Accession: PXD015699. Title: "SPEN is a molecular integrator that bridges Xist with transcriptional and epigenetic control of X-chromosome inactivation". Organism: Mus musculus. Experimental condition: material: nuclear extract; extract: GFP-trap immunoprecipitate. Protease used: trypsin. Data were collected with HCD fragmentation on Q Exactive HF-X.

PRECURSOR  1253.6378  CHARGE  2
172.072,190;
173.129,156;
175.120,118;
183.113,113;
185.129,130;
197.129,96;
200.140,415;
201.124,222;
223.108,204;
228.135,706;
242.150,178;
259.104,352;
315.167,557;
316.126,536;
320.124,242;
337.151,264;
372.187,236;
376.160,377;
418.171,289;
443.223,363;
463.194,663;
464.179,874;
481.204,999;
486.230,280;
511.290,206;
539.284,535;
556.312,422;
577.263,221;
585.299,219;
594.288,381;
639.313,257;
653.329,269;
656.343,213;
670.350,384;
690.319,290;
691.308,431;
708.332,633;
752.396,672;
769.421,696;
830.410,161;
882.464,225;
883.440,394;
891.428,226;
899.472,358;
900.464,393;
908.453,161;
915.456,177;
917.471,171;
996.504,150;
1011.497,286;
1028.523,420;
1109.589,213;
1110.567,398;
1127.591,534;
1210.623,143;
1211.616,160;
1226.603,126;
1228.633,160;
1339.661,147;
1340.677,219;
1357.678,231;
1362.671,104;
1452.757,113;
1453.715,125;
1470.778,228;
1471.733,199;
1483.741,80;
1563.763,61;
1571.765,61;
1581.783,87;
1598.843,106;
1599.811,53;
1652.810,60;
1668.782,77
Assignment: LANSGINVMQVTELQSINISGNGF (secure, 99%)
Mods: none; Elemental formula: C107H176N30O37S; Share of listed intensity explained: 82%; Protein match: Transcription factor Sp1 (Sp1, O89090); Position in protein: 761-784; Protein's organism: Mus musculus; Neutral mass: 2505.261 Da
Labelled peaks: 481.20 (y5), 464.18 (y5-17), 228.14 (internal IN), 769.42 (b8), 752.40 (b8-17), 463.19 (y5-18), 708.33 (y7), 315.17 (internal SIN), 316.13 (internal SGNG), 539.28 (b6-17), 1127.59 (b11), 691.31 (y7-17), 556.31 (b6), 1028.52 (b10), 200.14 (internal IN-28), 1110.57 (b11-17), 883.44 (b9-17), 900.46 (b9), 670.35 (b7), 594.29 (y6), 376.16 (y4-18), 443.22 (b5), 259.10 (internal NSG), 690.32 (y7-18), 1011.50 (b10-17), 653.33 (b7-17), 337.15 (y3), 320.12 (y3-17), 372.19 (internal NSGI), 1357.68 (b13), 1470.78 (b14), 891.43 (y9-17), 882.46 (b9-18), 201.12 (internal VT), 577.26 (y6-17), 1109.59 (b11-18), 223.11 (y2), 172.07 (internal GN), 242.15 (internal LQ), 908.45 (y9), 1211.62 (b12-17), 1228.63 (b12), 173.13 (internal VT-28), 1339.66 (b13-18), 1210.62 (b12-18), 185.13 (b2), 1452.76 (b14-18), 183.11 (internal VT-18), 1598.84 (b15), 1362.67 (y13-17), 1581.78 (b15-17)